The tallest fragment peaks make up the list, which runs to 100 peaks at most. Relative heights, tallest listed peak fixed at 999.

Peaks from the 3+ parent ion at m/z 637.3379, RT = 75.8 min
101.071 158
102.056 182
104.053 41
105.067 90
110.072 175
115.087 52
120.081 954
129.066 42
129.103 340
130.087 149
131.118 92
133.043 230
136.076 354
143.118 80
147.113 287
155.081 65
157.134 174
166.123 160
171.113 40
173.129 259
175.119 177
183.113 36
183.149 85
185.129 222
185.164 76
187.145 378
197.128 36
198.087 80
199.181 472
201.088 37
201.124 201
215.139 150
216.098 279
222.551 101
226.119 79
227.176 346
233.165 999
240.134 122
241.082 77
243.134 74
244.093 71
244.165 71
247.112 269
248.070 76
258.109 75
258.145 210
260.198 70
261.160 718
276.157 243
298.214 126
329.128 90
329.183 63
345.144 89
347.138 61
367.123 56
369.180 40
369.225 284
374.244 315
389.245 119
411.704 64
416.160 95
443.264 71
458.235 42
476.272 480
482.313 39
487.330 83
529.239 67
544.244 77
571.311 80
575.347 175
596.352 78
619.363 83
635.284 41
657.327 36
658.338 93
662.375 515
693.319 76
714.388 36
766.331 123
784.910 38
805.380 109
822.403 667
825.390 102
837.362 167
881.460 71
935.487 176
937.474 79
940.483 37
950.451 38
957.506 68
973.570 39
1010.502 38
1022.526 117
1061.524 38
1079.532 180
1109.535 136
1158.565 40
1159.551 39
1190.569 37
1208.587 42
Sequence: FIILSQEGSLC[+57.0215]SVSIEK (0.99)
Mods: carbamidomethylation on C11
Chemical formula: C84H140N20O28S
Matched intensity: 64%
Bond coverage: 14 of 16
Protein match: Myosin light chain kinase, smooth muscle (MYLK, Q15746)
Order taken from the database: F1-I2, S5-Q6
Fragment matches:
m/z 233.165: a2
m/z 120.081: immonium F
m/z 261.160: b2
m/z 822.403: y7
m/z 662.375: y6
m/z 476.272: y4
m/z 199.181: int II-CO
m/z 227.176: int II
m/z 129.103: y1-H2O
m/z 374.244: b3
m/z 147.113: y1
m/z 216.098: int SQ
m/z 173.129: int LS-CO
m/z 276.157: y2
m/z 133.043: immonium C(cam)
m/z 258.145: y2-H2O
m/z 201.124: int LS
m/z 102.056: immonium E
m/z 1079.532: y10
m/z 935.487: y8
m/z 575.347: y5
m/z 101.071: immonium Q
m/z 215.139: int IE-CO
m/z 130.087: y1-NH3
m/z 389.245: y3
m/z 1022.526: y9
m/z 805.380: y7-NH3
m/z 329.128: int C[+57.0215]SV-H2O
m/z 487.330: b4
m/z 198.087: int SQ-H2O
m/z 248.070: int C[+57.0215]S
m/z 258.109: int QE
m/z 243.134: int IE
m/z 957.506: b9-H2O
m/z 411.704: y7²⁺
m/z 329.183: int LSQ
m/z 347.138: int C[+57.0215]SV
m/z 1208.587: y11
m/z 1061.524: y10-H2O
m/z 1190.569: y11-H2O
m/z 183.113: int LS-H2O

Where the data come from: The biological source of the sample is Homo sapiens. The sample: material: kidney tissue; method: LC-MS/MS, Q Exactive HF. Peptides were generated by digestion with trypsin. The fragments were produced by HCD.